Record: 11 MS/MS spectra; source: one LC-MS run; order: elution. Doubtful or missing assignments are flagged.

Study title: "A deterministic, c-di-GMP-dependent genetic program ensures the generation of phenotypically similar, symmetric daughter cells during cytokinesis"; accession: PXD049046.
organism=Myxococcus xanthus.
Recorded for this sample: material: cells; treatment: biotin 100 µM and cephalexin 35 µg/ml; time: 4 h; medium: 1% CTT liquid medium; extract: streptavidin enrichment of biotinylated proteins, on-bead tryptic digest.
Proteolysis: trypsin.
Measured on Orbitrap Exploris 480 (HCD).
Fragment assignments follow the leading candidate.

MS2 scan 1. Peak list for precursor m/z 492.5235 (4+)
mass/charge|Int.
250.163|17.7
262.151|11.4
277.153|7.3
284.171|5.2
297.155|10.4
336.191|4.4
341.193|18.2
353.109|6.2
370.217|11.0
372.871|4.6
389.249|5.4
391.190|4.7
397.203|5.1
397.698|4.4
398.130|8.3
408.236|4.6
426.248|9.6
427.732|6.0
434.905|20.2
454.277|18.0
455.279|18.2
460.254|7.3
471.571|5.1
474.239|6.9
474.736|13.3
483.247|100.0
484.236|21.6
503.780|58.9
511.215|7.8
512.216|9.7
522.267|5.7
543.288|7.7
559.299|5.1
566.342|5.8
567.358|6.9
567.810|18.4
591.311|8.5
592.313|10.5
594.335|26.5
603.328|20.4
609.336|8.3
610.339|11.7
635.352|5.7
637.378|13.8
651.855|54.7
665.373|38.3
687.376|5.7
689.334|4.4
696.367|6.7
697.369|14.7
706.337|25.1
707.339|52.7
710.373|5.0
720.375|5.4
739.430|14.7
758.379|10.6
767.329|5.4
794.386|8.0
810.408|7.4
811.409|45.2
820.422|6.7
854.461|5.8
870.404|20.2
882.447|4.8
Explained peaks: y10^2+ 503.780, y10^3+ 336.191, y11^2+ 567.810, y12^2+ 603.328, y13^2+ 651.855, y13^3+ 434.905, y14^2+ 687.376, b4 426.248, b5^2+ 262.151, b6 594.335, b7 665.373, y11-NH3^2+ 559.299, b4-H2O 408.236, a6 566.342, a7 637.378, int(PAQ) 297.155, int(PAQPAG) 522.267
Shortlist:
* RPATPAAPAQPAGPRPNAAR 0.90

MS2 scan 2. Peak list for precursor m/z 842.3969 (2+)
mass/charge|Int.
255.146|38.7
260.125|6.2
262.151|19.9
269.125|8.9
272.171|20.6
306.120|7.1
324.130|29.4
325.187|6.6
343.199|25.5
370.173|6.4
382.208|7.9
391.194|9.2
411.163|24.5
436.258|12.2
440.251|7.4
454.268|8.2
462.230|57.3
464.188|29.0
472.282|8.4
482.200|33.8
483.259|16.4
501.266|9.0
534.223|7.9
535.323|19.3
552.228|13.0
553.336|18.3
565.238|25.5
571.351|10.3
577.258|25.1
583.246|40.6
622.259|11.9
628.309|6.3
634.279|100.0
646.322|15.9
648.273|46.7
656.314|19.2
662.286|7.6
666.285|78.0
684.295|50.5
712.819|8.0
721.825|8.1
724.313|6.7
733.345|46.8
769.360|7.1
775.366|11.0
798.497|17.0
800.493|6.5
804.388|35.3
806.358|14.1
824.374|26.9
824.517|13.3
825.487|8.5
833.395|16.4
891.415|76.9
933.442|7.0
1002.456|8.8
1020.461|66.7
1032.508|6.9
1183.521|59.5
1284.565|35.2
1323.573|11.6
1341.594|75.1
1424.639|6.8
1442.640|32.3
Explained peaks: y2 262.151, y5 577.258, y6 733.345, y7 804.388, b5 552.228, b5-H2O 534.223, b9-H2O 933.442, p-H2O^2+ 833.395
Shortlist:
* TALEVEKAARAEDSR with a calcium ion in place of two protons (+37.947 Da) (unlocalised) 0.40
* other 0.60

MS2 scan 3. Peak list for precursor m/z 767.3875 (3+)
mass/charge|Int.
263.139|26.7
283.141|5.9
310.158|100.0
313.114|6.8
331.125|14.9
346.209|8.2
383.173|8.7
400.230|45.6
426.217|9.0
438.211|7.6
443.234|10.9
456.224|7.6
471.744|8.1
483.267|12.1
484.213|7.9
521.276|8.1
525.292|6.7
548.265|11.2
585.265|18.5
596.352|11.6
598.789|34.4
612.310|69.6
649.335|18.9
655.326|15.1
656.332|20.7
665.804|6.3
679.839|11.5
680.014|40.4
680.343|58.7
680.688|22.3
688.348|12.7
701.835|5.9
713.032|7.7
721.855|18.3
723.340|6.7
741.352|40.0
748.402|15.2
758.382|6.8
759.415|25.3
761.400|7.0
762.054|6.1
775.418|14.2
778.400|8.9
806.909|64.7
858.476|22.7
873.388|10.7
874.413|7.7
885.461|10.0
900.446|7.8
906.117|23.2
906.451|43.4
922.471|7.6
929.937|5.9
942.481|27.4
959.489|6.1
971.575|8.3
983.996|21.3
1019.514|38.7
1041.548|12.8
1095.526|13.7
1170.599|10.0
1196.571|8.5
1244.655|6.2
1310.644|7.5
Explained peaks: y5 649.335, y6 748.402, y7 885.461, y7^2+ 443.234, y8 942.481, y8^2+ 471.744, y9 1041.548, y9^2+ 521.276, y10 1170.599, y13^2+ 721.855, y14^2+ 778.400, y15^2+ 806.909, y16^2+ 983.996, y16^3+ 656.332, y17^2+ 1019.514, y17^3+ 680.014, y18^3+ 713.032, b2 263.139, b4 688.348, b11^2+ 679.839, y11-H2O^2+ 612.310, y17^3+ M+1 680.343
Shortlist:
* YVAK[+226.0776]GLSNAEVGHVMTLER 0.90

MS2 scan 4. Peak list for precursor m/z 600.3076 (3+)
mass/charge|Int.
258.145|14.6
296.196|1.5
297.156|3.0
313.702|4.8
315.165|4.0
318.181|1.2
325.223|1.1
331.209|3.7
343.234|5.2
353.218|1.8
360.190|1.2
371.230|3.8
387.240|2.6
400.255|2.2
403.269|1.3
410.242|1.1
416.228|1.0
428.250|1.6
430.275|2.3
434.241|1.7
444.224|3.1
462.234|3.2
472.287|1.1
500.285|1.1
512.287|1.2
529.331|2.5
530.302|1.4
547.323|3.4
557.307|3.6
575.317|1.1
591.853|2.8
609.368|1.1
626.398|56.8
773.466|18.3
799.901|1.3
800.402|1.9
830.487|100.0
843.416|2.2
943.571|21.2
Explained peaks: y13^2+ 799.901, y14^2+ 843.416, b3 258.145, y13^2+ M+1 800.402
Shortlist:
* LSGQFTMKDFVEQIR 0.45
* other 0.55

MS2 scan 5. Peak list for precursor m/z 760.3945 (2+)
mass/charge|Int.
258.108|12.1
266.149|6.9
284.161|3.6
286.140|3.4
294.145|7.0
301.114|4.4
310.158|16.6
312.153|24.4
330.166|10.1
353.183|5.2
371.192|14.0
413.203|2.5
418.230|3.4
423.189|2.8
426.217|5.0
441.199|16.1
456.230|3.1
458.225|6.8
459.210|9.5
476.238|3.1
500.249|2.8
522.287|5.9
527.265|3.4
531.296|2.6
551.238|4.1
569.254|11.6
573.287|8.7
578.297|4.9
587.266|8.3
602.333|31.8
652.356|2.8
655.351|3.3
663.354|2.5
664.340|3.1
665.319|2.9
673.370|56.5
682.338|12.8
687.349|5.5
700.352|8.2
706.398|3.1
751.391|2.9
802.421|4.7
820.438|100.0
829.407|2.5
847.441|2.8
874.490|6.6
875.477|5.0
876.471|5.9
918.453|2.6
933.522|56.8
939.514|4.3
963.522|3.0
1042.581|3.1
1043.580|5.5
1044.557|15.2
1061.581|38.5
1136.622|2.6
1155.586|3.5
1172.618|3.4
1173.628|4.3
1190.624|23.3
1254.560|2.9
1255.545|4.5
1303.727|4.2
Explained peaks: y3 602.333, y4 673.370, y5 820.438, y6 933.522, y7 1061.581, y7^2+ 531.296, y8 1190.624, y9^2+ 652.356, b3 330.166, b4 459.210, b5 587.266, b6 700.352, b8 918.453, b10^2+ 687.349, y5-H2O 802.421, y7-H2O 1043.580, y7-NH3 1044.557, y7-H2O^2+ 522.287, y8-H2O 1172.618, b3-H2O 312.153, b4-H2O 441.199, b5-H2O 569.254, b6-H2O 682.338, b7-H2O 829.407, p-H2O^2+ 751.391, int(EQ) 258.108, int(LEQ-H2O) 353.183, int(LEQ) 371.192, int(AK[+226.0776]) 426.217, int(K[+226.0776]T) 456.230, int(SLEQ) 458.225, int(AK[+226.0776]T) 527.265, int(FAK[+226.0776]) 573.287, y8-H2O M+1 1173.628
Shortlist:
* ESLEQLFAK[+226.0776]TK 0.90

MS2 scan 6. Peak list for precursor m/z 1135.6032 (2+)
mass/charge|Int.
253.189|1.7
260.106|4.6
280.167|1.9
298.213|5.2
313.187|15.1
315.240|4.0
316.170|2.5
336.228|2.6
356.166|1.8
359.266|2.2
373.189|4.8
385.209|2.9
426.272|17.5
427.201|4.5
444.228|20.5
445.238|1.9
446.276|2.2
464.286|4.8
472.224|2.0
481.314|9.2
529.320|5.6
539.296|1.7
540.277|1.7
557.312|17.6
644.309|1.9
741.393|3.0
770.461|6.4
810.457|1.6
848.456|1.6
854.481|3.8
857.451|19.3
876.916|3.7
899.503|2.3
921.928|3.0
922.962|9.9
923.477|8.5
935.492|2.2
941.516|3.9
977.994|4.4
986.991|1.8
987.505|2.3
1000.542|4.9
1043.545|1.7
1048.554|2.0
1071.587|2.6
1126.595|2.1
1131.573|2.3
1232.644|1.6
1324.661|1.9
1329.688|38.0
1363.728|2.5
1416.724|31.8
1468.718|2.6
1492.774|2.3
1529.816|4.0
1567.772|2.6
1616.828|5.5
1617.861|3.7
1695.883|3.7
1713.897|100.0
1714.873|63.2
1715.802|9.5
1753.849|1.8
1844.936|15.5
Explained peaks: y3 359.266, y5 770.461, y6 899.503, y7 1000.542, y8 1131.573, y9 1232.644, y10 1329.688, y11 1416.724, y12 1529.816, y13 1616.828, y14 1713.897, y14^2+ 857.451, y15 1844.936, y15^2+ 922.962, y16^2+ 986.991, y17^2+ 1043.545, b3 298.213, b4 426.272, b5 557.312, b7 741.393, b8 854.481, b9 941.516, y14-H2O 1695.883, y14-H2O^2+ 848.456, y16-H2O^2+ 977.994, b5-H2O 539.296, b5-NH3 540.277, a5 529.320, p-H2O^2+ 1126.595, int(QM) 260.106, int(AIQ) 313.187, int(IQM) 373.189, int(PSLS) 385.209, int(AIQM) 444.228
Shortlist:
* IAIQMPSLSPTMTEGK[+226.0776]IVK 0.75
* IAIQMPSLSPTMTEGKIVK[+226.0776] 0.15
* other 0.10

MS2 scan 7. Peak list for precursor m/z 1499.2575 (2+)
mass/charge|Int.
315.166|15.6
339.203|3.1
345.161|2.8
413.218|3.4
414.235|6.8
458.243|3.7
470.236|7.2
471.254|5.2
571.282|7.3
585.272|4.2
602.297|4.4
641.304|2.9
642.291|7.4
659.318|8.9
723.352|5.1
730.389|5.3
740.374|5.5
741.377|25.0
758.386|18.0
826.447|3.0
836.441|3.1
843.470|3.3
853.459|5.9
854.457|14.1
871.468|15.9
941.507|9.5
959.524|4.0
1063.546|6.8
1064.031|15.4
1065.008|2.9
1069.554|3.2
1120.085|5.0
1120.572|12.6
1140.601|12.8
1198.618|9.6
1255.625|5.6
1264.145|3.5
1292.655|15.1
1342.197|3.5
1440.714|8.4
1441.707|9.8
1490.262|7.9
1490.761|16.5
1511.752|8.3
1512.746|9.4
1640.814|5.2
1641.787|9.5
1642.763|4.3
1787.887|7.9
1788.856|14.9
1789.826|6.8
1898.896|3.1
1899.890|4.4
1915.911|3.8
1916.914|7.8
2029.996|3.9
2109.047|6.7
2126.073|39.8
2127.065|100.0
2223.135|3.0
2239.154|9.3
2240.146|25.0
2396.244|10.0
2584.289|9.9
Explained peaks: y3 413.218, y4 470.236, y5 571.282, y7 741.377, y8 854.457, y9 941.507, y10 1069.554, y11 1140.601, y12 1255.625, y14 1441.707, y15 1512.746, y16 1641.787, y17 1788.856, y18 1916.914, y19 2029.996, y20 2127.065, y20^2+ 1064.031, y21 2240.146, y21^2+ 1120.572, y23 2396.244, y23^2+ 1198.618, y24^2+ 1264.145, y25 2584.289, y25^2+ 1292.655, y26^2+ 1342.197, b3 315.166, b4 414.235, b5 471.254, b6 602.297, b7 659.318, b8 758.386, b9 871.468, y18-H2O 1898.896, y18-NH3 1899.890, y20-H2O 2109.047, y21-NH3 2223.135, b6-NH3 585.272, b7-H2O 641.304, b7-NH3 642.291, b8-H2O 740.374, b9-H2O 853.459, b21-H2O 2126.073, b22-H2O 2239.154, p-H2O^2+ 1490.262, p-NH3^2+ 1490.761, int(PLQ) 339.203, int(VGMG) 345.161
Shortlist:
* SNLVGMGVLPLQFEAGQ[+0.9840]DAQSLGLTGHEK 0.70
* SNLVGMGVLPLQ[+0.9840]FEAGQDAQSLGLTGHEK 0.15
* other 0.15

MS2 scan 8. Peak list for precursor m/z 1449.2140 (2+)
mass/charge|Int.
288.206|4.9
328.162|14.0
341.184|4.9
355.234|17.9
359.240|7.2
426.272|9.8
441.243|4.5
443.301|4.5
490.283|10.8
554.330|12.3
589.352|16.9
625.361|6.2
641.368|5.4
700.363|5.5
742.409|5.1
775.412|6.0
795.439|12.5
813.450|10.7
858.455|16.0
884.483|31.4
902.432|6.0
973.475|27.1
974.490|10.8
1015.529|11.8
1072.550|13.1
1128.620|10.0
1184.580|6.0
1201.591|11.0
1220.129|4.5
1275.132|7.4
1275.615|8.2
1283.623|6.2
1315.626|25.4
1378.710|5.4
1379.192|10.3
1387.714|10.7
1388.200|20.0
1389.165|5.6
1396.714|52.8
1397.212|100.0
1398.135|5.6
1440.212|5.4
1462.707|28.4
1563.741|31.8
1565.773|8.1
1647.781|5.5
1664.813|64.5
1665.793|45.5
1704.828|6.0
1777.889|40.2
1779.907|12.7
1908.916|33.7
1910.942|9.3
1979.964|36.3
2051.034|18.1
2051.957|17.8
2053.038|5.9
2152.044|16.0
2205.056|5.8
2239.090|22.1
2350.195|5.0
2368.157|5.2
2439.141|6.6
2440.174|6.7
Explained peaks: y2 288.206, y3 359.240, y4 490.283, y5 589.352, y7 775.412, b3 355.234, b4 426.272, b5 554.330, b6 641.368, b7 742.409, b8 813.450, b9 884.483, b10 1015.529, b11 1128.620, y20-H2O 2239.090, b8-H2O 795.439, p-H2O^2+ 1440.212
Shortlist:
* LIQAQSTAAMLTTFNEVDM[+57.0215]GEVMALR 0.30
* LIQAQSTAAMLTTFNE[+57.0215]VDMGEVMALR 0.15
* LIQAQSTAAM[+57.0215]LTTFNEVDMGEVMALR 0.10
* LIQAQSTAAMLTTFNEVD[+57.0215]MGEVMALR 0.10
* other 0.35

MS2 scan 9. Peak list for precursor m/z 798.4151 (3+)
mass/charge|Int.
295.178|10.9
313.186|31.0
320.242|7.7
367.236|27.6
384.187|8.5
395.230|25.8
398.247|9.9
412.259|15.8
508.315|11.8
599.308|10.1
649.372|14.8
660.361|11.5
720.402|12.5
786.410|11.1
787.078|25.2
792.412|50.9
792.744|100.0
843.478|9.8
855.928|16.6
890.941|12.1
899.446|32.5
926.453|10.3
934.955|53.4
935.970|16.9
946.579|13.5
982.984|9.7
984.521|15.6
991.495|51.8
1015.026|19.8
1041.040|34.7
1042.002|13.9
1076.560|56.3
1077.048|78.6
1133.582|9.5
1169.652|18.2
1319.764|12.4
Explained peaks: y6 649.372, y7 720.402, y9 946.579, y16^2+ 855.928, y17^2+ 899.446, y18^2+ 934.955, y19^2+ 991.495, y20^2+ 1041.040, y21^2+ 1076.560, b3 313.186, b4 412.259, y17-NH3^2+ 890.941, y18-NH3^2+ 926.453, y19-NH3^2+ 982.984, b3-H2O 295.178, b4-NH3 395.230, b5-NH3 508.315, p-H2O^3+ 792.412, p-NH3^3+ 792.744
Shortlist:
* QLAVLASPLASNEDLLAGLNFAK with a calcium ion in place of two protons (+37.947 Da); the site is not settled 0.40
* other 0.60

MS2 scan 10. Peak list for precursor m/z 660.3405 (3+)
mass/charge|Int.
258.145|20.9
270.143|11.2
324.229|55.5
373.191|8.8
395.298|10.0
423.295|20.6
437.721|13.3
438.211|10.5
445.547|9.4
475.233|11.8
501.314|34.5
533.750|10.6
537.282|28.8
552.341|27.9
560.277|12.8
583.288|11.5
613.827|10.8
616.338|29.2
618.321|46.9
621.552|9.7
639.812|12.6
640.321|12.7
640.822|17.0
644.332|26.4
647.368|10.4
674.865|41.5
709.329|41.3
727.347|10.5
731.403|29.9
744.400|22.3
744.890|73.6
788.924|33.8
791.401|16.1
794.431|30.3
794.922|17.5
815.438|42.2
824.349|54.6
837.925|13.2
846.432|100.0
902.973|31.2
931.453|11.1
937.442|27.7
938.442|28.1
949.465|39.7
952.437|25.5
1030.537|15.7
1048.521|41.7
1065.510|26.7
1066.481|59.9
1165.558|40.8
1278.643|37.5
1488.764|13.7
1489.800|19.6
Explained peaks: y5 501.314, y6 616.338, y7 744.400, y8 815.438, y12^2+ 618.321, y13^2+ 674.865, y14^2+ 731.403, y15^2+ 788.924, y16^2+ 846.432, y17^2+ 902.973, b10 1065.510, y16-NH3^2+ 837.925, b3-H2O 270.143
Shortlist:
* SSIDDLLGEIVAQDAALAR + a sodium ion in place of a proton (+21.982 Da) (site open) 0.90

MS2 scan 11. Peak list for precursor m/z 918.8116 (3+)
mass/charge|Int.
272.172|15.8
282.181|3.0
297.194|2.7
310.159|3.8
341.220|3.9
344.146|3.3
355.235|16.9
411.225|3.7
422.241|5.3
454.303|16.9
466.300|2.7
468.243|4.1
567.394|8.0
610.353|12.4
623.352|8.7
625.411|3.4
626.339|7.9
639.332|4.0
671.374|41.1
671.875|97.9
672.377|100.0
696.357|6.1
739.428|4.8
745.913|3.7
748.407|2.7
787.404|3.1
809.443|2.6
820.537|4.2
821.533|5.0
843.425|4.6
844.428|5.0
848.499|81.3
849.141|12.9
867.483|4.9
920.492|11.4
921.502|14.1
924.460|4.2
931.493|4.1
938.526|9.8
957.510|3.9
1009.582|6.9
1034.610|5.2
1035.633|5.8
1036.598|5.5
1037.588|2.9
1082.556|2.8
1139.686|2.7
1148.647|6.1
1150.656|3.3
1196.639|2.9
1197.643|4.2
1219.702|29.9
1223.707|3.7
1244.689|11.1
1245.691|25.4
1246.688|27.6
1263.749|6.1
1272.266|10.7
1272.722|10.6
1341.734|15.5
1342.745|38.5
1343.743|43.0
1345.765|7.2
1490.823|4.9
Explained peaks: y2 272.172, y3 626.339, y4 739.428, y5 867.483, y6 938.526, y9 1219.702, y9^2+ 610.353, y6-NH3 921.502
Shortlist:
* EIQEAAGGSVFEGFLPLAAQLK[+226.0776]PR 0.40
* other 0.60